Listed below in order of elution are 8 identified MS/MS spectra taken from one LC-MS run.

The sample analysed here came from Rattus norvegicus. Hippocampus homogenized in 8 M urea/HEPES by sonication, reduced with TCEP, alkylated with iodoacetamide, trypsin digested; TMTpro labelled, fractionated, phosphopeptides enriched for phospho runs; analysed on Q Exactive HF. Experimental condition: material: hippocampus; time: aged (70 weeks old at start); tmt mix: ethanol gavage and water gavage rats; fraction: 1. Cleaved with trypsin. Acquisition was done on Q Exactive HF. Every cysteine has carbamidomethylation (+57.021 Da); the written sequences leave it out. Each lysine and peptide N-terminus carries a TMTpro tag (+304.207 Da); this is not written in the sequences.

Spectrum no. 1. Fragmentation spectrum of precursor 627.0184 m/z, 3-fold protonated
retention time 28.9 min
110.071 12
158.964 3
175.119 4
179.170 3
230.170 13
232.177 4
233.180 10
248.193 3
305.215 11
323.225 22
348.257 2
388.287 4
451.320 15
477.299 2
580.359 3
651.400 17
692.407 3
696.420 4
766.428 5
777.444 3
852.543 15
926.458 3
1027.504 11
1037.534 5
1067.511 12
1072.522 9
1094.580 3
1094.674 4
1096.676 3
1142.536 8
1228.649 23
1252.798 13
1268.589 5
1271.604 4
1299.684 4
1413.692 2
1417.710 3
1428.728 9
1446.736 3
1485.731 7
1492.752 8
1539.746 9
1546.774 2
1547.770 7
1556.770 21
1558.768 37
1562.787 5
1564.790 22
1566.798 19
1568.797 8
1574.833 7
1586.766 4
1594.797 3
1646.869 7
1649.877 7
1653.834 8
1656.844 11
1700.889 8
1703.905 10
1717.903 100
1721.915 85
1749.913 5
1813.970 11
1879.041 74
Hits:
1) KDTCDAEK, very strong
PTMs: only the fixed ones | Bonds covered: 7 of 7
What each peak is: 1879.041: p; 1228.649: b5; 651.400: y3; 852.543: b2; 451.320: y1; 1027.504: y6; 305.215: tag ion; 1428.728: b7; 1142.536: y7; 766.428: y4; 1299.684: b6; 926.458: y5; 580.359: y2; 477.299: b3 2+

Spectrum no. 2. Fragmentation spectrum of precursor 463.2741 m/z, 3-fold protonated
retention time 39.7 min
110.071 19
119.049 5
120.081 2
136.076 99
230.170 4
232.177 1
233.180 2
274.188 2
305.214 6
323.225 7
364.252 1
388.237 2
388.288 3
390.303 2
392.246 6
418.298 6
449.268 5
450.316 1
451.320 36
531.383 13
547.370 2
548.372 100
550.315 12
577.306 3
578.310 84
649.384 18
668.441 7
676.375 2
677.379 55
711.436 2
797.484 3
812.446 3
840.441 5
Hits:
1) SGEVYPK, very strong
PTMs: only the fixed ones | Bonds covered: 6 of 6 | Source protein: Galactose mutarotase (Galm, Q66HG4) | Protein's organism: Rattus norvegicus
What each peak is: 548.372: y2; 136.076: Y immonium; 578.310: b3; 677.379: b4; 451.320: y1; 649.384: a4; 550.315: a3; 392.246: b1; 305.214: tag ion; 449.268: b2; 840.441: b5; 812.446: a5; 711.436: y3; 364.252: a1

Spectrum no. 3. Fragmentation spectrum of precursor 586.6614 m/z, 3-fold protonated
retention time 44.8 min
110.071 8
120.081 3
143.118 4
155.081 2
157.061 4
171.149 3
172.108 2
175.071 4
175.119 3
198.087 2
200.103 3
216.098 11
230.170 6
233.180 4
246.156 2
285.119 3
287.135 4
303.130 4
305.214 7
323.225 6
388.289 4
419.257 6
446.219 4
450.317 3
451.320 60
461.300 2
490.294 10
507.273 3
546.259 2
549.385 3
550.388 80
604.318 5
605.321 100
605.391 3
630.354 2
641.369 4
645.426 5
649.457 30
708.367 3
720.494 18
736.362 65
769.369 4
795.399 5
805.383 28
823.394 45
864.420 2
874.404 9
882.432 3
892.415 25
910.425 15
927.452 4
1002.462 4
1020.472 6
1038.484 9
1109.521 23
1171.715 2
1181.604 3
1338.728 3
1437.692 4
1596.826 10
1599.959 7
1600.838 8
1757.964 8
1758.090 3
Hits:
1) NADMSSQAVVK, very strong
PTMs: only the fixed ones | Bonds covered: 10 of 10 | Source protein: Proline-rich coiled-coil 2C (Prrc2c, A0ABK0LXS5) | Protein's organism: Rattus norvegicus
What each peak is: 605.321: b3; 550.388: y2; 736.362: b4; 451.320: y1; 823.394: b5; 649.457: y3; 805.383: b5-H2O; 892.415: b6-H2O; 1109.521: b8; 720.494: y4; 910.425: b6; 216.098: int. SQ; 490.294: b2; 1038.484: b7; 1757.964: p; 305.214: tag ion; 419.257: b1; 1020.472: b7-H2O; 795.399: a5; 175.071: int. SS; 157.061: int. SS-H2O; 287.135: int. SQA; 303.130: int. SSQ; 708.367: a4; 285.119: int. SSQ-H2O; 882.432: a6; 200.103: int. QA; 172.108: int. QA-CO; 198.087: int. SQ-H2O

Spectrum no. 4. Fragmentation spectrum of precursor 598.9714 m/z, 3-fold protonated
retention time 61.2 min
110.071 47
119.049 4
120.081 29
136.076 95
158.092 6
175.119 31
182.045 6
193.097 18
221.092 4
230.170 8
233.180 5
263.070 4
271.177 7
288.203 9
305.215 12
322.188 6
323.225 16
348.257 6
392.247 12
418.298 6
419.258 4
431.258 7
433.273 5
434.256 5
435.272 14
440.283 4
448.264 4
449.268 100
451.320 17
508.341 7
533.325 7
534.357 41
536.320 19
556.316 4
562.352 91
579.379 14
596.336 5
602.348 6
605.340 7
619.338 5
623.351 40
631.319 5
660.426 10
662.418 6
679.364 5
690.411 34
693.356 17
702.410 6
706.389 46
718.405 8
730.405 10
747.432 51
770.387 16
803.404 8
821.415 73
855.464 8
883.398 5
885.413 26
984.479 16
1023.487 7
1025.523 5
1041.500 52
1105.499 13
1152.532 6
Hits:
1) SGLQGYDM(ox)STFIR, very strong
PTMs: oxidation on M8 | Bonds covered: 12 of 12 | Source protein: Phosphatidylinositol-binding clathrin assembly protein (Picalm, O55012) | Protein's organism: Rattus norvegicus
What each peak is: 449.268: b2; 136.076: Y immonium; 562.352: b3; 821.415: y7-CH4SO; 1041.500: y9-CH4SO; 747.432: b5; 706.389: y6-CH4SO; 534.357: a3; 623.351: y5; 690.411: b4; 175.119: y1; 120.081: F immonium; 885.413: y7; 536.320: y4; 193.097: int. GY-CO; 770.387: y6; 984.479: y8-CH4SO; 435.272: y3; 1105.499: y9; 392.247: b1; 305.215: tag ion; 730.405: b5-NH3; 288.203: y2; 605.340: y5-H2O; 271.177: y2-NH3; 431.258: b2-H2O; 158.092: y1-NH3; 662.418: a4; 1025.523: b7; 263.070: int. DM(ox); 221.092: int. GY

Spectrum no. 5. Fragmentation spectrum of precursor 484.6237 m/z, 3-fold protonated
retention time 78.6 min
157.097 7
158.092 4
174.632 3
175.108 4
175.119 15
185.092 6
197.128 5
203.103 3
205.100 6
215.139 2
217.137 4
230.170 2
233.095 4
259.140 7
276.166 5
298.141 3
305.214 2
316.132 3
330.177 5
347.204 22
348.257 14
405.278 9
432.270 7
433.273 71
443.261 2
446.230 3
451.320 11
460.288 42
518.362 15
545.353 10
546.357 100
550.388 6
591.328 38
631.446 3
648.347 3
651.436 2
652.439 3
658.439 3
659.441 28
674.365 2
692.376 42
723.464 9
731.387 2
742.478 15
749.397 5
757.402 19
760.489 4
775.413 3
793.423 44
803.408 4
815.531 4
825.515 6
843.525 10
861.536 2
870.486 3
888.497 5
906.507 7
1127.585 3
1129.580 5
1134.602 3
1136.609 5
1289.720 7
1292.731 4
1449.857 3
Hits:
1) GAILTTMLATR, very strong
PTMs: only the fixed ones | Bonds covered: 9 of 10
What each peak is: 546.357: b3; 433.273: b2; 793.423: y7; 460.288: y4; 692.376: y6; 591.328: y5; 659.441: b4; 347.204: y3; 742.478: b5-H2O; 175.119: y1; 518.362: a3; 843.525: b6-H2O; 405.278: a2; 259.140: y2-NH3; 906.507: y8; 185.092: int. TT-H2O; 205.100: int. TM-CO; 330.177: y3-NH3; 276.166: y2; 888.497: y8-H2O; 197.128: int. LT-H2O; 158.092: y1-NH3; 760.489: b5; 233.095: int. TM; 175.108: int. TT-CO; 203.103: int. TT; 775.413: y7-H2O; 631.446: a4; 861.536: b6; 443.261: y4-NH3; 305.214: tag ion; 215.139: int. LT; 674.365: y6-H2O

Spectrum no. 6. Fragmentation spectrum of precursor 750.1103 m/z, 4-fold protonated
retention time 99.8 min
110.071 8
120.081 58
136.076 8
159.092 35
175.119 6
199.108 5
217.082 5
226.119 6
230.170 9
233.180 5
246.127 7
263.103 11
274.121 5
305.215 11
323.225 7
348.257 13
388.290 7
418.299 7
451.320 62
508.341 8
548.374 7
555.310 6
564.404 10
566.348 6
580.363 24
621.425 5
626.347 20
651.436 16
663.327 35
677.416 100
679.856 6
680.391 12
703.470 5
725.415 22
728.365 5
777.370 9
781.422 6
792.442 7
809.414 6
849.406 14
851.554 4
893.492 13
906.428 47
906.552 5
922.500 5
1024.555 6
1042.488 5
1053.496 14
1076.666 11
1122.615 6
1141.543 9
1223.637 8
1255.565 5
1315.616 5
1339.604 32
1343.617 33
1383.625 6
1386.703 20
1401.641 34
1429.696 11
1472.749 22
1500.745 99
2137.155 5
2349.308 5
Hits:
1) ENDWGFSNFMAWSEVTDPEK, very strong
PTMs: only the fixed ones | Bonds covered: 10 of 19 | Source protein: Ubiquitin carboxyl-terminal hydrolase 7 (Usp7, Q4VSI4) | Protein's organism: Rattus norvegicus
What each peak is: 677.416: y3; 451.320: y1; 120.081: F immonium; 906.428: b5; 159.092: W immonium; 663.327: b3; 1401.641: b9; 580.363: y2; 1053.496: b6; 849.406: b4; 893.492: y5; 305.215: tag ion; 792.442: y4; 1383.625: b9-H2O; 217.082: int. SE; 274.121: int. WS

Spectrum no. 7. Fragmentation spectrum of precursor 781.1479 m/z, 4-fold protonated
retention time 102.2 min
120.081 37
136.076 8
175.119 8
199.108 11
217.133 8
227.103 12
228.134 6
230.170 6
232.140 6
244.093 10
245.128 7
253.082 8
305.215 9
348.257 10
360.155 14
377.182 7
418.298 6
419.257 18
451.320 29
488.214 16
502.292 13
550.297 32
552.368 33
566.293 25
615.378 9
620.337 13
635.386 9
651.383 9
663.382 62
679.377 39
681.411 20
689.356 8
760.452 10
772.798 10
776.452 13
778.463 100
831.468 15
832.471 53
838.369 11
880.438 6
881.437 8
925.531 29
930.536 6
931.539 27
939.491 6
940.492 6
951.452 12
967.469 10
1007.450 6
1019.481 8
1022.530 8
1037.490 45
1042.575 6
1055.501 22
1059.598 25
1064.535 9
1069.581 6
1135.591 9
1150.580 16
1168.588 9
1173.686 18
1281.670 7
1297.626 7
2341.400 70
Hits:
1) NMIPFDQM(ox)TIDDLNEVFPETK, very strong
PTMs: oxidation on M8 | Bonds covered: 11 of 20 | Source protein: ATP synthase peripheral stalk subunit d, mitochondrial (Atp5pd, P31399) | Protein's organism: Rattus norvegicus
What each peak is: 778.463: y4; 663.382: b3; 120.081: F immonium; 552.368: y2; 550.297: b2; 925.531: y5; 451.320: y1; 681.411: y3; 419.257: b1; 1150.580: b7; 488.214: int. PFDQ; 360.155: int. PFD; 760.452: y4-H2O; 635.386: a3; 305.215: tag ion; 1022.530: b6; 1297.626: b8

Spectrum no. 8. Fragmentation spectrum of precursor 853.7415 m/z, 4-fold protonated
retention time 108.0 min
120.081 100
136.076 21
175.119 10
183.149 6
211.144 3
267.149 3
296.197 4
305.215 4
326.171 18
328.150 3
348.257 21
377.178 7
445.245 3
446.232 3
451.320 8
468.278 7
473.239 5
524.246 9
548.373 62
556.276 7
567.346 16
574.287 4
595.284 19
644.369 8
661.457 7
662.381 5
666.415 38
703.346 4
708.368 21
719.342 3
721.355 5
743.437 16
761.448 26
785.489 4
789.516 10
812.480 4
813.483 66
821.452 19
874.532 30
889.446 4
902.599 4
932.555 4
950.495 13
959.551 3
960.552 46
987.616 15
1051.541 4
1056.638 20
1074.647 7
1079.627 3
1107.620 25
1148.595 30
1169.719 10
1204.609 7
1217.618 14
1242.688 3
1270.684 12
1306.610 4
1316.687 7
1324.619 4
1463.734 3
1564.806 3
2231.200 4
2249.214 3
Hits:
1) AAQSVLISLFELNTPEFTMLLGALPK, strong
PTMs: only the fixed ones | Bonds covered: 10 of 25 | Source protein: CLIP-associating protein 2 (Clasp2, Q99JD4) | Protein's organism: Rattus norvegicus
What each peak is: 120.081: F immonium; 548.373: y2; 874.532: b6; 761.448: b5; 348.257: a1; 1056.638: b8-H2O; 743.437: b5-H2O; 987.616: b7; 789.516: y5; 1169.719: b9-H2O; 451.320: y1; 644.369: b4-H2O; 1074.647: b8; 661.457: y3; 183.149: int. LP-CO; 662.381: b4; 305.215: tag ion; 902.599: y6; 719.342: int. PEFTML; 211.144: int. LP; 2249.214: b18-NH3; 328.150: int. TPE